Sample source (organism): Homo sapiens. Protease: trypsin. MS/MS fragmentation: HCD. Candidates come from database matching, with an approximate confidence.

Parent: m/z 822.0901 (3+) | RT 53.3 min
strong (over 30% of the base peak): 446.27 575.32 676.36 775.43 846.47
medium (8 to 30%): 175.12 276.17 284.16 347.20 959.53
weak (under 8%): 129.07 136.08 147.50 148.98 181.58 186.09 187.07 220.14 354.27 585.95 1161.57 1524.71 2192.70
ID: STIMLYHISDSAGQLAVTEVATR via the M+1 peak
Estimated confidence: fairly high
PTMs: none
Formula: C106H175N29O36S
Share of listed intensity explained: 89%
Bond coverage: 9 of 22
Protein: Advillin (AVIL, O75366)
Observed mass: 2463.248 Da (M+1 peak)
Fragment assignments: 129.07 -> internal AG, 136.08 -> immonium Y, 175.12 -> y1, 186.09 -> internal GQ, 276.17 -> y2, 284.16 -> b3-H2O, 347.20 -> y3, 446.27 -> y4, 575.32 -> y5, 676.36 -> y6, 775.43 -> y7, 846.47 -> y8, 1161.57 -> b10